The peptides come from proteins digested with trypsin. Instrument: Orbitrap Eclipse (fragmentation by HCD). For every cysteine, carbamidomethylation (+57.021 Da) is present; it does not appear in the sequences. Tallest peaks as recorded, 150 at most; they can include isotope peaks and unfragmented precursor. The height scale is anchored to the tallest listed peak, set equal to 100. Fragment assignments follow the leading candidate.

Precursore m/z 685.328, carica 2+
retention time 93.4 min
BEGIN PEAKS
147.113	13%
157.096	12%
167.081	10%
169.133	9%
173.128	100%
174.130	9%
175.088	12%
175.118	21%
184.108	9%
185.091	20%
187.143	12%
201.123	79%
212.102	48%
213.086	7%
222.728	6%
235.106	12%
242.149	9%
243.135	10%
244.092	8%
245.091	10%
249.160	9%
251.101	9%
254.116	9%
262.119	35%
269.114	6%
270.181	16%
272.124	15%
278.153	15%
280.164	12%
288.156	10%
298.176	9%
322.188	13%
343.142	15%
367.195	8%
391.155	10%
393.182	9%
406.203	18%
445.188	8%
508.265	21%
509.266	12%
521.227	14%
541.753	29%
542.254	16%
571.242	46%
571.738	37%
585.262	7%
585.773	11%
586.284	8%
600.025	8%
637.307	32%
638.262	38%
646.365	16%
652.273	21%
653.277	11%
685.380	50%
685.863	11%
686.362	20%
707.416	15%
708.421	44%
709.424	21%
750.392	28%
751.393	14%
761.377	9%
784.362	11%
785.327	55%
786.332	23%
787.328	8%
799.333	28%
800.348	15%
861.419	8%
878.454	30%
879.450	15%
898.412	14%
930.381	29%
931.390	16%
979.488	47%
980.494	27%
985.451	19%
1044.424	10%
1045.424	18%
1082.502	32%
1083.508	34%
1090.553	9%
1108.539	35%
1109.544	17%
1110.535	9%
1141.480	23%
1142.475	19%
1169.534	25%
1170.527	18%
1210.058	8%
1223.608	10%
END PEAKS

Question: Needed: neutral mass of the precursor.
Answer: Neutral mass: 1368.641 Da; formula: (m/z − 1.00728) × 2.

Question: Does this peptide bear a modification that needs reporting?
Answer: Nope.

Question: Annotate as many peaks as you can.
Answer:
147.113	y1 +K
278.153	y2 +M
393.182	y3 +D
638.262	y6 +GGM
785.327	y7 +F
898.412	y8 +I
985.451	y9 +S
1082.502	y10 +P
541.753	y10^2
1169.534	y11 +S
585.262	y11^2
201.123	b2 +SI
288.156	b3 +S
367.195	b4-18
173.128	a2
254.116	internal SPS-18
262.119	internal FGG
272.124	internal SPS
280.164	internal ISP-18
298.176	internal ISP
174.130	a2 isotope
542.254	y10^2 isotope
786.332	y7 isotope
1083.508	y10 isotope
1170.527	y11 isotope

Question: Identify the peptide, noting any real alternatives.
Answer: SISPSIFGGMDMK
Estimated probability: 99%
Alternative assignments: none found